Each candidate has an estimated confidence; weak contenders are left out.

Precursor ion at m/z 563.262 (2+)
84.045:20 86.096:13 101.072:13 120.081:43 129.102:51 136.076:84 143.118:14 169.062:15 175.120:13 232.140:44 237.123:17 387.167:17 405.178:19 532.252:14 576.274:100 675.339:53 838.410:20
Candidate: EGTYVNTEGR
Confidence: 0.99
Formula: C46H72N14O19
Calculated mass: 1124.5098 Da
Matched intensity: 64%
Protein: NADH-ubiquinone oxidoreductase 75 kDa subunit, mitochondrial (nuo-5, Q9N4Y8)
Measured neutral mass: 1124.509 Da
Residues whose order the peaks leave open: E1-T3, N6-E8
Identified fragments:
  84.05 Imm-E-H2O
  136.08 Imm-Y
  169.06 b2-H2O
  175.12 y1
  232.14 y2
  576.27 y5
  675.34 y6
  838.41 y7

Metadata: The sample was sourced from Caenorhabditis elegans. Sample conditions: material: whole animals, neuronal proteins labelled by TurboID; genotype: pan-neuronal pkc-1(A160E) gain of function; pan-neuronal TurboID; time: young adult; extract: streptavidin-enriched proteins, total peptides. Proteins were digested with trypsin. Spectra were recorded on Q Exactive HF using HCD fragmentation.